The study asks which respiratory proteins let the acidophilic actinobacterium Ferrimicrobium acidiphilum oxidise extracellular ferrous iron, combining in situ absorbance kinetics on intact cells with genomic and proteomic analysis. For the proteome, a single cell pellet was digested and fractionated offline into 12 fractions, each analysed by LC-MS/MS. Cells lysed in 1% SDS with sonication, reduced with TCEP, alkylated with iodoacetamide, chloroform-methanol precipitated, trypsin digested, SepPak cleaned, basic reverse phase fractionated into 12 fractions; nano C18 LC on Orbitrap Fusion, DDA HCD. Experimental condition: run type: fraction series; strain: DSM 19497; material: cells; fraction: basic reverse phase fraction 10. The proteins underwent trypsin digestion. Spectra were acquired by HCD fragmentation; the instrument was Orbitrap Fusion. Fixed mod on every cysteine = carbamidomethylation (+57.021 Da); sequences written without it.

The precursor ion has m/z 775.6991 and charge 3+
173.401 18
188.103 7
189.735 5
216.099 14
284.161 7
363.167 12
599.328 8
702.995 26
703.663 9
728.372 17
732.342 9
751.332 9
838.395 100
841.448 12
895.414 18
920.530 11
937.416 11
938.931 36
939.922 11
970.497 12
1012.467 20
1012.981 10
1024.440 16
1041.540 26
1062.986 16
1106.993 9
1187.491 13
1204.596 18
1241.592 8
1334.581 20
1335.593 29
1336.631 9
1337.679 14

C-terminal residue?
Arginine (R).

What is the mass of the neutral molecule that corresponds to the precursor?
Evaluating 3 × (m/z − 1.00728) gives 2324.075 Da.

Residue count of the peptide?
It has 20 residues.

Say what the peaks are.
| m/z | ion |
|---|---|
| 838.395 | y14++ |
| 938.931 | y16++ |
| 1041.540 | y9+ |
| 1012.467 | y17++ |
| 1204.596 | y10+ |
| 895.414 | y15++ |
| 728.372 | y6+ |
| 1062.986 | y18++ |
| 970.497 | y8+ |
| 841.448 | y7+ |
| 599.328 | y5+ |
| 284.161 | b3-H2O+ |

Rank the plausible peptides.
1. LSTFSNPDQMYAEIETHVSR (confidence 99%)